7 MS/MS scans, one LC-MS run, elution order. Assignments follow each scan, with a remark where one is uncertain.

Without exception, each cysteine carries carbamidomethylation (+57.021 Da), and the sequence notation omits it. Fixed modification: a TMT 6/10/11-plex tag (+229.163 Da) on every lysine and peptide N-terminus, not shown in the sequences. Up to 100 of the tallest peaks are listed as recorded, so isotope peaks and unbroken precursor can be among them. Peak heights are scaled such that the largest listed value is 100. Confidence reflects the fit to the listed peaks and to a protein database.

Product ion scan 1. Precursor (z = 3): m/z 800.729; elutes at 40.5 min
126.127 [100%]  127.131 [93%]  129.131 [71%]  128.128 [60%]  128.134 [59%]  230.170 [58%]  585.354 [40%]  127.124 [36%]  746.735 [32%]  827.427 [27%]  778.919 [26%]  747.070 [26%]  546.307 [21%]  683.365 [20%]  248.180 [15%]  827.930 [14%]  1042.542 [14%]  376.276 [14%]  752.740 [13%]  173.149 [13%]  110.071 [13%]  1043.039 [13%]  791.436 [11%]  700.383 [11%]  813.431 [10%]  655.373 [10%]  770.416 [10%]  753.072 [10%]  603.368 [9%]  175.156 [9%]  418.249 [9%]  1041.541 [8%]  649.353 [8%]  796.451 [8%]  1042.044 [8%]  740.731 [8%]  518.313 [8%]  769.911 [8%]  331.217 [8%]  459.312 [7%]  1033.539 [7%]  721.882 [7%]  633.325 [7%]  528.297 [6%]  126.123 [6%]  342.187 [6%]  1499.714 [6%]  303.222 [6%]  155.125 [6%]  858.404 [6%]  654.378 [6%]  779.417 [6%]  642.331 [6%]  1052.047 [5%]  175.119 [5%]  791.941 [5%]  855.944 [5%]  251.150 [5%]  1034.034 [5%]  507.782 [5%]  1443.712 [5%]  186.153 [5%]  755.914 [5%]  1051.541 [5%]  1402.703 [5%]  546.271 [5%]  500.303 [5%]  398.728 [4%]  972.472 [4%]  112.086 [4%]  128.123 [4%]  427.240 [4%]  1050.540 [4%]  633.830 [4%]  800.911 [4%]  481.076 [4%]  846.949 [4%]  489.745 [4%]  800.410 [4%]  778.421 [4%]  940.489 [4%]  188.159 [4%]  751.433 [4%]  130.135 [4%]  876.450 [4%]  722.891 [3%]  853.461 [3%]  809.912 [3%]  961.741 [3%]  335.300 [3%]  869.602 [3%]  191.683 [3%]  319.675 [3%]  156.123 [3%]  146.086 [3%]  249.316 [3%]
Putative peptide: TSQHLGSGQSAVRN[+0.9840]GS[+79.9663]M[+15.9949]K
Estimated confidence: fairly confident
Also possible: none found
Source protein: Protein TANC1 (TANC1, Q9C0D5)
Protein positions: 1536-1553
Order not shown by the fragments: G8-A11, V12-R13, S16-M17
Peak labels: 110.071: H immonium, 112.086: R-NH3 immonium, 126.123: tag reporter, 126.127: tag reporter, 127.124: tag reporter, 127.131: tag reporter, 128.123: tag reporter, 128.128: tag reporter, 128.134: tag reporter, 129.131: tag reporter, 130.135: tag reporter, 230.170: cleaved tag, 303.222: a1, 331.217: b1, 342.187: b4++, 376.276: y1, 398.728: b5++, 418.249: b2, 427.240: b6++, 459.312: y2-CH4SO, 518.313: a3, 528.297: b3-H2O, 546.307: b3, 633.325: b11-H2O++, 633.830: b11-H2O++ isotope, 642.331: b11++, 649.353: y4-H3PO4, 655.373: a4, 683.365: b4, 769.911: b13++, 770.416: b13++ isotope, 796.451: b5, 827.427: b14++, 827.930: b14++ isotope, 853.461: b6, 855.944: b15++, 940.489: b7

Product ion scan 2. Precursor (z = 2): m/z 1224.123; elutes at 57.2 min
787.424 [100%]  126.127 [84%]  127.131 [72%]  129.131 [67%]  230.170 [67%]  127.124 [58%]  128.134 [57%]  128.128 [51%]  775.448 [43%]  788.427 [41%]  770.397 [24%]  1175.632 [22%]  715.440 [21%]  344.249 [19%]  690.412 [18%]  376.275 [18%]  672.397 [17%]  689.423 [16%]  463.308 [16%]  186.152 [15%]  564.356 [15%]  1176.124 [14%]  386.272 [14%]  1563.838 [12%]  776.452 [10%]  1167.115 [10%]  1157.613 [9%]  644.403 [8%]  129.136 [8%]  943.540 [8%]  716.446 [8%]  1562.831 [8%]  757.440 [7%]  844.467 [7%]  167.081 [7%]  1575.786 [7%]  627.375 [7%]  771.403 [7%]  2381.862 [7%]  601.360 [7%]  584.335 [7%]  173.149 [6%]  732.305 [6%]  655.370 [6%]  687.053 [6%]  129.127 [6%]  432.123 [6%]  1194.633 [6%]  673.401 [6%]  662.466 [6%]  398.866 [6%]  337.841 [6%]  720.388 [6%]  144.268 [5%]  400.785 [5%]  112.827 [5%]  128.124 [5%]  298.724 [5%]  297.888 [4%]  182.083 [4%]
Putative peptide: RSQANGAGALSYVS[+79.9663]PNTSK via the M+1 peak
Estimated confidence: tentative
Also possible: RSQAN[+0.9840]GAGALS[+79.9663]YVSPNTSK - tentative
Source protein: Poly(A)-specific ribonuclease PARN (PARN, O95453)
Protein positions: 150-168
Peak labels for the leading candidate: 126.127: tag reporter, 127.124: tag reporter, 127.131: tag reporter, 128.124: tag reporter, 128.128: tag reporter, 128.134: tag reporter, 129.127: tag reporter, 129.131: tag reporter, 129.136: tag reporter, 230.170: cleaved tag, 376.275: y1, 386.272: b1, 463.308: y2, 564.356: y3, 584.335: b3-NH3, 601.360: b3, 644.403: a4, 655.370: b4-NH3, 672.397: b4, 673.401: b4 isotope, 757.440: y5-H2O, 775.448: y5, 776.452: y5 isotope, 787.424: b14-H3PO4++, 844.467: y6-H3PO4, 943.540: y7-H3PO4, 1562.831: y14-H3PO4, 1563.838: y14-H3PO4 isotope

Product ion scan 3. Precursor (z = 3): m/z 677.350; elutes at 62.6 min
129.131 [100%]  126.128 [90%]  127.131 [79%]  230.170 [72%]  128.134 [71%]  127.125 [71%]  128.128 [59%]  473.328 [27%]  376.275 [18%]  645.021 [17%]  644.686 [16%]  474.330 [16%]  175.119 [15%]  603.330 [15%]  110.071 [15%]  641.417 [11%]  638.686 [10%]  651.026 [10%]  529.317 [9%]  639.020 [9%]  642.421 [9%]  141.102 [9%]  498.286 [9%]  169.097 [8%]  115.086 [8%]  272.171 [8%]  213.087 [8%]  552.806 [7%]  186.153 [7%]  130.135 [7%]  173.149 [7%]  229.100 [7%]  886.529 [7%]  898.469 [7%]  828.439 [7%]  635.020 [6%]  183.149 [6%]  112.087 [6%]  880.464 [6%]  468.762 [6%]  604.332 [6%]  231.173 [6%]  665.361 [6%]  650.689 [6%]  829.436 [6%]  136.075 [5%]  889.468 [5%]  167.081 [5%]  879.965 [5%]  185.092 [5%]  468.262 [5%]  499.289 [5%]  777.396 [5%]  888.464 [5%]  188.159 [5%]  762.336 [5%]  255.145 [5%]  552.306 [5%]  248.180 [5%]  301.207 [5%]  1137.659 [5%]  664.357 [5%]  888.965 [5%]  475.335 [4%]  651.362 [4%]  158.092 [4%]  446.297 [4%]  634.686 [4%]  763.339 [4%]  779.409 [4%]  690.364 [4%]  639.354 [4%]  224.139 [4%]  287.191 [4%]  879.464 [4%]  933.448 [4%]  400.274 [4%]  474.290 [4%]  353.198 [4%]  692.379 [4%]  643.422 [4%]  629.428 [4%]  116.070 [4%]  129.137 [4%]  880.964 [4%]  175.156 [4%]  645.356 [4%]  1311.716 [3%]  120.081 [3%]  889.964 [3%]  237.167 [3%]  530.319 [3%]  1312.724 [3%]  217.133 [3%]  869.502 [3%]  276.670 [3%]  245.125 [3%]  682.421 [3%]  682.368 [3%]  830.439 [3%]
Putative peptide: PFESSS[+79.9663]SIGAEKPR
Estimated confidence: tentative
Also possible: PFESSSS[+79.9663]IGAEKPR - tentative; PFESS[+79.9663]SSIGAEKPR - doubtful
Too few site-determining ions to place the modification firmly.
Source protein: Pericentriolar material 1 protein (PCM1, Q15154)
Protein positions: 1182-1195
Peak labels for the leading candidate: 112.087: R-NH3 immonium, 120.081: F immonium, 126.128: tag reporter, 127.125: tag reporter, 127.131: tag reporter, 128.128: tag reporter, 128.134: tag reporter, 129.131: tag reporter, 129.137: tag reporter, 130.135: tag reporter, 158.092: y1-NH3, 175.119: y1, 230.170: cleaved tag, 231.173: cleaved tag isotope, 255.145: y2-NH3, 272.171: y2, 446.297: a2, 474.290: b2, 603.330: b3, 604.332: b3 isotope, 629.428: y3, 644.686: precursor-H3PO4+++, 645.021: precursor-H3PO4+++ isotope, 645.356: precursor-H3PO4+++ 2nd isotope, 690.364: b4, 777.396: b5, 869.502: y6-NH3, 886.529: y6, 933.448: b7-H3PO4

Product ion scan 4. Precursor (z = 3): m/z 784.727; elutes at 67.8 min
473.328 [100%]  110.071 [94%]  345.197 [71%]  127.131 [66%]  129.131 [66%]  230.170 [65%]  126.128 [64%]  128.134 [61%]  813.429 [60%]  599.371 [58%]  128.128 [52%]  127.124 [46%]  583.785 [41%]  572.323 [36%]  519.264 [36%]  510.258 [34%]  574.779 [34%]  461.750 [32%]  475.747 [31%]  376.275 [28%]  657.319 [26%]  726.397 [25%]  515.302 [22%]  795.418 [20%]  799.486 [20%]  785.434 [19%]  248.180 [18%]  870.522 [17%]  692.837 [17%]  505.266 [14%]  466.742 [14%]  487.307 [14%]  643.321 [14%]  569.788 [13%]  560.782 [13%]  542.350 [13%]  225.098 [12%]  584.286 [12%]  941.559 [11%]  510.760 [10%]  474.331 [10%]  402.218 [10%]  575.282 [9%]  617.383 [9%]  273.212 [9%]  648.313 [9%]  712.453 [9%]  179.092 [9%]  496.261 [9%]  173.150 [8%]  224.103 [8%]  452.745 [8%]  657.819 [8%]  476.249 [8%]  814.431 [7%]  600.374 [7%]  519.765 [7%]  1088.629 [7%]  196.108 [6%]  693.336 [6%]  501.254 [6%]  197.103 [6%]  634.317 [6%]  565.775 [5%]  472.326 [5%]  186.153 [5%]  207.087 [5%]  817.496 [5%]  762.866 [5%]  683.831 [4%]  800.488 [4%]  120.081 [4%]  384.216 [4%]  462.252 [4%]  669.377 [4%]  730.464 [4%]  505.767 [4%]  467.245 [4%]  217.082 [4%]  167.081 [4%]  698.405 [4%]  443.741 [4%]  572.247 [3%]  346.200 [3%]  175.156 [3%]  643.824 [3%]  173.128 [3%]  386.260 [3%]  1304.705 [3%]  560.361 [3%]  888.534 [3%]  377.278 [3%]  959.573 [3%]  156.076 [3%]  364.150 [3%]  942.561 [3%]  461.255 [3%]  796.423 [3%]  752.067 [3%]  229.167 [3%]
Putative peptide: N[+0.9840]GIGPGS[+79.9663]HSEFAASIGSPK
Estimated confidence: fairly confident
Also possible: none found
Source protein: Protein bicaudal C homolog 1 (BICC1, Q9H694)
Protein positions: 820-838
Order not shown by the fragments: S7-F11
Peak labels: 110.071: H immonium, 120.081: F immonium, 126.128: tag reporter, 127.124: tag reporter, 127.131: tag reporter, 128.128: tag reporter, 128.134: tag reporter, 129.131: tag reporter, 197.103: int(HS-CO), 207.087: int(HS-H2O), 217.082: int(SE), 225.098: int(HS), 230.170: cleaved tag, 345.197: b1, 346.200: b1 isotope, 364.150: int(SEF), 376.275: y1, 377.278: y1 isotope, 402.218: b2, 466.742: b8-H3PO4++, 467.245: b8-H3PO4++ isotope, 473.328: y2, 474.331: y2 isotope, 487.307: a3, 510.258: b9-H3PO4++, 510.760: b9-H3PO4++ isotope, 515.302: b3, 542.350: y3-H2O, 560.361: y3, 572.323: b4, 574.779: b10-H3PO4++, 575.282: b10-H3PO4++ isotope, 599.371: y4-H2O, 600.374: y4-H2O isotope, 617.383: y4, 648.313: b11-H3PO4++, 669.377: b5, 683.831: b12-H3PO4++, 698.405: a6, 712.453: y5-H2O, 726.397: b6, 730.464: y5, 752.067: precursor-H3PO4+++, 762.866: b14-H3PO4++, 795.418: b7-H3PO4, 796.423: b7-H3PO4 isotope, 799.486: y6-H2O, 800.488: y6-H2O isotope, 817.496: y6, 870.522: y7-H2O, 888.534: y7, 941.559: y8-H2O, 942.561: y8-H2O isotope, 959.573: y8, 1088.629: y9-H2O, 1304.705: y11-H2O

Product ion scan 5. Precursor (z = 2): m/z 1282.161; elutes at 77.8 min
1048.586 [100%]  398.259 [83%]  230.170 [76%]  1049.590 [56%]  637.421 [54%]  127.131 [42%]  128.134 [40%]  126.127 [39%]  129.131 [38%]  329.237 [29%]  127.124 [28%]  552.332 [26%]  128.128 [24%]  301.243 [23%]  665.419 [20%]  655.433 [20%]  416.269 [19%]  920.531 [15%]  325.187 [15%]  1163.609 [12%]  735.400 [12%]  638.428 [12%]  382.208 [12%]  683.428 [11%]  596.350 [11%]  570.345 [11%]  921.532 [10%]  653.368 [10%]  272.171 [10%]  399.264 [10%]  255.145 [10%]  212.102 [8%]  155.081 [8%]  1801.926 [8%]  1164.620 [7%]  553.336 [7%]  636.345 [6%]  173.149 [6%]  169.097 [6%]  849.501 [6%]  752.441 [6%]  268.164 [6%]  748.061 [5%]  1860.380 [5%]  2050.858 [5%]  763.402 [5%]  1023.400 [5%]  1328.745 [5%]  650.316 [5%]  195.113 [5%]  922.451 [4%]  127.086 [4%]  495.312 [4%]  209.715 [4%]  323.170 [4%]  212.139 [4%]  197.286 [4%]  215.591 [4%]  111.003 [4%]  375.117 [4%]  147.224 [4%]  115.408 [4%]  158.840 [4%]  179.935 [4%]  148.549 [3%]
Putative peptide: VSPGLPS[+79.9663]PNLEN[+0.9840]GAPAVGPVQPR
Estimated confidence: fairly confident
Also possible: none found
Source protein: LIM domain-containing protein 1 (LIMD1, Q9UGP4)
Protein positions: 271-293
Order not shown by the fragments: P3-G4, P6-E11, G13-A14, P15-A16, P19-Q21, P22-R23
Peak labels: 126.127: tag reporter, 127.086: int(PG-CO), 127.124: tag reporter, 127.131: tag reporter, 128.128: tag reporter, 128.134: tag reporter, 129.131: tag reporter, 155.081: int(PG), 169.097: int(AP), 212.102: int(PN), 230.170: cleaved tag, 255.145: y2-NH3, 268.164: int(PGL), 272.171: y2, 301.243: a1, 325.187: int(PNL), 329.237: b1, 382.208: int(GPVQ), 398.259: b2-H2O, 399.264: b2-H2O isotope, 416.269: b2, 495.312: b3-H2O, 552.332: b4-H2O, 553.336: b4-H2O isotope, 570.345: b4, 596.350: y5, 636.345: y6-NH3, 653.368: y6, 655.433: a5, 665.419: b5-H2O, 683.428: b5, 752.441: y7, 849.501: b7-H3PO4, 920.531: y9, 921.532: y9 isotope, 1048.586: y11, 1049.590: y11 isotope, 1163.609: y12, 1164.620: y12 isotope

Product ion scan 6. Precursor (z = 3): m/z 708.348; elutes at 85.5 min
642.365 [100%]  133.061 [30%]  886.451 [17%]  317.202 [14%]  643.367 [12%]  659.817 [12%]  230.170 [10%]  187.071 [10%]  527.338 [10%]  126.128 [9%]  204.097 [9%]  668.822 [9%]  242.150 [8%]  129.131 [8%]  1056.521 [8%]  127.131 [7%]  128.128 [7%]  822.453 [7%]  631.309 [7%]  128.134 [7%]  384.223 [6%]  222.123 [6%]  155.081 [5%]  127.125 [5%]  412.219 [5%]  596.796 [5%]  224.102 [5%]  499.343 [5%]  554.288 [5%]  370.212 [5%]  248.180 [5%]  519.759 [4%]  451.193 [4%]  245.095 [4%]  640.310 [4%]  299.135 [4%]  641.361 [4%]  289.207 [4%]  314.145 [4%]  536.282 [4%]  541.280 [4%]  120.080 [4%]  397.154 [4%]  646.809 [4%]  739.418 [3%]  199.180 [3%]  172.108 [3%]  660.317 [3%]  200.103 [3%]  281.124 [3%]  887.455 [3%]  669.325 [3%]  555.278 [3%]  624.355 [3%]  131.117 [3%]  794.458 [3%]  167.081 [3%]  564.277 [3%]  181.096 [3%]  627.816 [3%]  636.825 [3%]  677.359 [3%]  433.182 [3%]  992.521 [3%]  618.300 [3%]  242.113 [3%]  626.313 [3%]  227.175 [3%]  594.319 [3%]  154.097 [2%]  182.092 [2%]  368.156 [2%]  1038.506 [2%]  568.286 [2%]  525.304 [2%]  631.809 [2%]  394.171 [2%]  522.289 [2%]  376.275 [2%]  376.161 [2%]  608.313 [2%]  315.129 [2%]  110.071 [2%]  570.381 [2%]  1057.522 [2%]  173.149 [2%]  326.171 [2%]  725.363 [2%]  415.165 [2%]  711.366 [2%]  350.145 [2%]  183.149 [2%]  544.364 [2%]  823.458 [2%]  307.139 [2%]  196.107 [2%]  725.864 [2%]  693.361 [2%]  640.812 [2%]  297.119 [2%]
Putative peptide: SPLDPM[+15.9949]TS[+79.9663]PGSGLILQAN
Estimated confidence: tentative
Also possible: SPLDPM[+15.9949]TSPGS[+79.9663]GLILQAN - doubtful; SPLDPM[+15.9949]T[+79.9663]SPGSGLILQAN - doubtful
Too few site-determining ions to place the modification firmly.
Source protein: 3',5'-cyclic-AMP phosphodiesterase 4D (PDE4D, Q08499)
Protein positions: 164-181
Peak labels for the leading candidate: 126.128: tag reporter, 127.125: tag reporter, 127.131: tag reporter, 128.128: tag reporter, 128.134: tag reporter, 129.131: tag reporter, 133.061: y1, 155.081: int(PG), 172.108: int(QA-CO), 187.071: y2-NH3, 199.180: int(LI-CO), 200.103: int(QA), 204.097: y2, 224.102: int(PGS-H2O), 227.175: int(LI), 230.170: cleaved tag, 242.113: int(PGS), 242.150: int(LQ), 245.095: int(PM[+15.9949]), 289.207: a1, 299.135: int(PGSG), 314.145: y3-H2O, 315.129: y3-NH3, 317.202: b1, 326.171: int(PLD), 412.219: int(PGSGL), 499.343: a3, 525.304: int(PGSGLI), 527.338: b3, 624.355: b4-H2O, 642.365: b4, 643.367: b4 isotope, 739.418: b5, 822.453: b6-CH4SO, 823.458: b6-CH4SO isotope, 886.451: b6, 887.455: b6 isotope, 1056.521: b8-H3PO4, 1057.522: b8-H3PO4 isotope

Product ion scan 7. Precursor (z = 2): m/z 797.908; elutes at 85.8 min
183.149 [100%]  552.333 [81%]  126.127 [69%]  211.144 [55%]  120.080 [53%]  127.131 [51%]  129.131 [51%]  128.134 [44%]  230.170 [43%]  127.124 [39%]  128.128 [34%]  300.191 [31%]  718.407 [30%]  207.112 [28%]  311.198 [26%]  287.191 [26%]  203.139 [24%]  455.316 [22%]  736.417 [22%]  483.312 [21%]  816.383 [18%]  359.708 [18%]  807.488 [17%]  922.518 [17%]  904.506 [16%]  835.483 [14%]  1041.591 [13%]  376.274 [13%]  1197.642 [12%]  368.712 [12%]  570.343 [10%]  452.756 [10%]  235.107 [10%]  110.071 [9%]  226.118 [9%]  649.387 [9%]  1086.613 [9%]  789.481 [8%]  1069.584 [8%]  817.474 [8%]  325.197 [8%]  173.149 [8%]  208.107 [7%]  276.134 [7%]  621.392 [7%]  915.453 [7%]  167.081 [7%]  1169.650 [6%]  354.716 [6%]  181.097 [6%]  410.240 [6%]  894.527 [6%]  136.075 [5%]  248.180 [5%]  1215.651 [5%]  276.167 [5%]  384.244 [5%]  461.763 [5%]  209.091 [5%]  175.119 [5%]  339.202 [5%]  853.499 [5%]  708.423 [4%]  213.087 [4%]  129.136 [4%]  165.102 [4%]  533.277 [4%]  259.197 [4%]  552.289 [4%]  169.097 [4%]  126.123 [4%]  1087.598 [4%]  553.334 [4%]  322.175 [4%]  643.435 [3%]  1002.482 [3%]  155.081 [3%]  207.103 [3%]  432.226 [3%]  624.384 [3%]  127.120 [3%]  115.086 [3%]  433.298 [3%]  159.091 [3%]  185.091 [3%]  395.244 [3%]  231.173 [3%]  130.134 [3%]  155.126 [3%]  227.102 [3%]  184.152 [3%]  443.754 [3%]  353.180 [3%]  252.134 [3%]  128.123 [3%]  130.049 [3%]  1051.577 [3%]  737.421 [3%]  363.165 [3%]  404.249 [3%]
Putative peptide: GPVS[+79.9663]PSVSFQPLA
Estimated confidence: confident
Also possible: none found
Source protein: Mitochondrial antiviral-signaling protein (MAVS, Q7Z434)
Protein positions: 219-231
Order not shown by the fragments: S4-Q10, L12-A13
Peak labels: 120.080: F immonium, 126.123: tag reporter, 126.127: tag reporter, 127.120: tag reporter, 127.124: tag reporter, 127.131: tag reporter, 128.123: tag reporter, 128.128: tag reporter, 128.134: tag reporter, 129.131: tag reporter, 129.136: tag reporter, 130.134: tag reporter, 203.139: y2, 230.170: cleaved tag, 231.173: cleaved tag isotope, 259.197: a1, 287.191: b1, 300.191: y3, 339.202: int(QPL), 363.165: int(SFQ), 384.244: b2, 410.240: y4-H2O, 455.316: a3, 483.312: b3, 552.333: b4-H3PO4, 553.334: b4-H3PO4 isotope, 649.387: b5-H3PO4, 736.417: b6-H3PO4, 737.421: b6-H3PO4 isotope, 816.383: b6-H2O, 835.483: b7-H3PO4, 915.453: b7-H2O, 922.518: b8-H3PO4, 1002.482: b8-H2O, 1069.584: b9-H3PO4, 1197.642: b10-H3PO4

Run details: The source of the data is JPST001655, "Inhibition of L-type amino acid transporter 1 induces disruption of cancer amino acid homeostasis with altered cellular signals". This one is from Homo sapiens. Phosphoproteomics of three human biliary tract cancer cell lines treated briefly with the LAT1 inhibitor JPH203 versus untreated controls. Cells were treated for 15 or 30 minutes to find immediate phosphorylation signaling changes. Recorded for this sample: material: biliary tract cancer cells; strain: KKU-100; time: 15 min; extract: Fe(III)-IMAC phosphopeptide enrichment. Proteins were proteolysed with trypsin. MS instrument: Q Exactive.